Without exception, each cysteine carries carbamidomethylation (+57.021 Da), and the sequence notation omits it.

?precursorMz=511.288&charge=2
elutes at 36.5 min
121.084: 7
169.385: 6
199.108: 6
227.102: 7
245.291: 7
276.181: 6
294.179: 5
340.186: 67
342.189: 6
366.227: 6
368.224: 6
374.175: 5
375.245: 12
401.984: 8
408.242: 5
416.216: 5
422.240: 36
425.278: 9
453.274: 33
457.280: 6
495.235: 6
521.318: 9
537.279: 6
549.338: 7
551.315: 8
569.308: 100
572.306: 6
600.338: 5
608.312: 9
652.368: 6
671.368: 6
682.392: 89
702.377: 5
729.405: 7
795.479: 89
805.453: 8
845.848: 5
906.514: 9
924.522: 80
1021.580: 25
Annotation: -
Candidate: unidentified

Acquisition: The sample is from Homo sapiens. The study asks which factors drive structural valve deterioration of bioprosthetic heart valves fixed with ethylene glycol diglycidyl ether (EGDE) instead of glutaraldehyde. Proteomes of EGDE-treated bioprosthetic valves explanted because of structural valve deterioration were compared with native aortic valves excised for calcific aortic valve disease. enzyme=trypsin. Measurements were performed with maXis as the instrument.